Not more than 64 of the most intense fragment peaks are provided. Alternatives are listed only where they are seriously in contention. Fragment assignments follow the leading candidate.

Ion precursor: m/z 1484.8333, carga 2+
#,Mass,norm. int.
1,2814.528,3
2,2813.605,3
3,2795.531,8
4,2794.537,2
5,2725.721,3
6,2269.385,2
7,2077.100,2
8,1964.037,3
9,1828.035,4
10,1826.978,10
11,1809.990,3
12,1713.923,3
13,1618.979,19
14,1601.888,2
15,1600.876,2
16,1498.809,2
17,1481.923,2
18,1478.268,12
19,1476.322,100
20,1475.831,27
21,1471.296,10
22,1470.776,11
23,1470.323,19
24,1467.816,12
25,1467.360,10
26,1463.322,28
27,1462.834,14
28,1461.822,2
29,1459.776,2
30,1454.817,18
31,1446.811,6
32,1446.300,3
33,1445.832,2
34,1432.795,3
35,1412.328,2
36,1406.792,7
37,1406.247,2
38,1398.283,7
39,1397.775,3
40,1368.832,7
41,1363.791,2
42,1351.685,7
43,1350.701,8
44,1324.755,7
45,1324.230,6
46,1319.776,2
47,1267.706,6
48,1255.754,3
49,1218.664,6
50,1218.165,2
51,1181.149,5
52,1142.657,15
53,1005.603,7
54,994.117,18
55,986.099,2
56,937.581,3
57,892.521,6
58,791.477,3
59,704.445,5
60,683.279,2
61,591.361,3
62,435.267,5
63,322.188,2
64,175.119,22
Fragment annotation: {"y1 +R": 175.119, "y2 +F": 322.188, "y3 +L": 435.267, "y5 +GV": 591.361, "y6 +L": 704.445, "y7 +S": 791.477, "y8 +T": 892.521, "y9 +L": 1005.603, "y10 +H": 1142.657, "y11 +L": 1255.754, "y12 +L": 1368.832, "y13 +I": 1481.923, "y14 +H": 1618.979, "y16 2+ +VR": 937.581, "y17 2+ +I": 994.117, "b6": 683.279, "b12": 1350.701, "b15 +HIL": 1713.923, "b16 +L": 1826.978, "b17 +H": 1964.037, "b22 2+": 1218.165, "b23 2+ +V": 1267.706, "b24 2+ +L": 1324.230, "b25 +F": 2794.537, "b25 2+": 1397.775, "y20-NH3": 2269.385, "b16-NH3": 1809.990, "b21-NH3 2+": 1181.149, "parent-H2O 2+": 1475.831, "parent-NH3 2+": 1476.322, "b22 2+ M+1": 1218.664, "b25 2+ M+1": 1398.283}
Sequence: MISGMYLGEIVRHILLHLTSLGVLFR
P(correct): 99%
PTMs: none
Formula: C137H226N36O33S2
Calculated mass: 2967.6554 Da
Backbone bonds with an ion: 17 of 25

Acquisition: The sample was obtained from Homo sapiens. The digestion used trypsin. The fragments were produced by HCD.